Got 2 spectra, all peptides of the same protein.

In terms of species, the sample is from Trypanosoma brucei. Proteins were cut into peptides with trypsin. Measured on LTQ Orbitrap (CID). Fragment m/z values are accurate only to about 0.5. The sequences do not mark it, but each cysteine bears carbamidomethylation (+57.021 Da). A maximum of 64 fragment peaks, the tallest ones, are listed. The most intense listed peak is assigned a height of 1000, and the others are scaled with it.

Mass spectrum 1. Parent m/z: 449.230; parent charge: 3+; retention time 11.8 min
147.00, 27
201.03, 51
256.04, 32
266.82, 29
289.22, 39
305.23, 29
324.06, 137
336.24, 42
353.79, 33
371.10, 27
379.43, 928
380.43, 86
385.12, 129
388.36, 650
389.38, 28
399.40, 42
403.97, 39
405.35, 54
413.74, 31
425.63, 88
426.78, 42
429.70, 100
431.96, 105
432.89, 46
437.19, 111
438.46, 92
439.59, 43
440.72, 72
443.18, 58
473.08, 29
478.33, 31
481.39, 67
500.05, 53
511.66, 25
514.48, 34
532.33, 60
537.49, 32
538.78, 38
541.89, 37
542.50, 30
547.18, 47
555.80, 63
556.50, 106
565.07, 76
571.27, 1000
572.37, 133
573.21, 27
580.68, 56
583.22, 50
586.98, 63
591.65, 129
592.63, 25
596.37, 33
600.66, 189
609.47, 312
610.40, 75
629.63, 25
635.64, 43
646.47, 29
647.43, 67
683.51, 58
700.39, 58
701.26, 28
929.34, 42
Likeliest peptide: RVEADENDKAAK (confidence 99%)
Interpreted peaks: 147.00 y1 | 256.04 b2 | 289.22 y3 | 324.06 y6 2+ | 379.43 y7-H2O 2+ | 385.12 b3 | 388.36 y7 2+ | 437.19 y8-NH3 2+ or y8-H2O 2+ | 481.39 y9 2+ | 532.33 y5 | 571.27 b5 | 572.37 b5 iso1 | 591.65 b11-H2O 2+ or b11-NH3 2+ | 600.66 b11 2+ | 646.47 y6 | 700.39 b6 | 701.26 b6 iso1 | 929.34 b8

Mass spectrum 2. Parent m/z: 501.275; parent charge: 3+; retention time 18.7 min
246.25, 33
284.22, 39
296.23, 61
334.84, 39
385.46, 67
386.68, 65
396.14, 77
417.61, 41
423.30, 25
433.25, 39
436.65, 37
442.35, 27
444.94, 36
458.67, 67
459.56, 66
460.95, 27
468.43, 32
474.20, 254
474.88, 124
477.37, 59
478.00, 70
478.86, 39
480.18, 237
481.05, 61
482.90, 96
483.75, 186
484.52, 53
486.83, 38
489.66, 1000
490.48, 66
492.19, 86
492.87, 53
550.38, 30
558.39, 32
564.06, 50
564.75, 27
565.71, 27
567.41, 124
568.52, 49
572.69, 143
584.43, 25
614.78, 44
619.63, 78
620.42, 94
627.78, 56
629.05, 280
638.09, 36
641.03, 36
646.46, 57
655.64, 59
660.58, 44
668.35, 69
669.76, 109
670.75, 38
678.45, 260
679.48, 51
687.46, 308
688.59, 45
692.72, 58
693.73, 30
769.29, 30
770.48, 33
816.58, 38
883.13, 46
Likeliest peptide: KTM(ox)EINTTHAIVK (confidence 99%)
Interpreted peaks: 246.25 y2 | 567.41 y5 | 568.52 y5 iso1 | 572.69 b10 2+ | 629.05 b11 2+ | 668.35 y6 | 669.76 b12-H2O 2+ or b12-NH3 2+ | 678.45 b12 2+ or y12-H2O 2+ | 687.46 y12 2+

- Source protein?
  Heat shock protein 83 (HSP83, P12861).

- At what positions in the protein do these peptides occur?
  KTMEINTTHAIVK (607-619), RVEADENDKAAK (624-635).

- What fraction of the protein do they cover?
  Covered residues: 25/703 (4%).